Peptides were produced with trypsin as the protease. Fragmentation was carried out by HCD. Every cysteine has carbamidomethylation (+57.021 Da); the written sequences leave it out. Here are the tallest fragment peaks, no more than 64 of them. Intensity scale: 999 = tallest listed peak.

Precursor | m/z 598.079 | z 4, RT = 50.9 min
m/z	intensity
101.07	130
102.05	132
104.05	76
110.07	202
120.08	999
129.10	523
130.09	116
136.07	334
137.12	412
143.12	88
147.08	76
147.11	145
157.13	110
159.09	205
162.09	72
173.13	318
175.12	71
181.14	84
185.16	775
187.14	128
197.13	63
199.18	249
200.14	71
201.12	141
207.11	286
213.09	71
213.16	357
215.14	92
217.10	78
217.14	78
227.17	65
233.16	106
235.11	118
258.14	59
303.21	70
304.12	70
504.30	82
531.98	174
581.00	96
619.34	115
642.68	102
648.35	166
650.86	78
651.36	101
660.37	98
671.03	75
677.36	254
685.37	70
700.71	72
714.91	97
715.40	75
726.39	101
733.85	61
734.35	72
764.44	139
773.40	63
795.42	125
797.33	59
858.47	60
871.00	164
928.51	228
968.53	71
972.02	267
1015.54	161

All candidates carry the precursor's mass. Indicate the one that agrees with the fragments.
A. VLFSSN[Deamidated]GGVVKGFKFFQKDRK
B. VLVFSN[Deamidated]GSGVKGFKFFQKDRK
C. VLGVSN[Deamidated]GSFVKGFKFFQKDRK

Answer: A
Matches (b and y ions) = 17 for A, 9 for B and 9 for C.

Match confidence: very high
Assigned peaks:
mz,ion
147.11,y1
303.21,y2
968.53,y7
650.86,y10^2
714.91,y11^2
764.44,y12^2
871.00,y15^2
581.00,y15^3
928.51,y16^2
619.34,y16^3
972.02,y17^2
648.35,y17^3
1015.54,y18^2
677.36,y18^3
726.39,y19^3
213.16,b2
858.47,b16^2
129.10,y1-H2O
130.09,y1-NH3
185.16,a2
207.11,int FS-CO
217.10,int FS-H2O
235.11,int FS
101.07,immonium Q
120.08,immonium F
651.36,y10^2 13C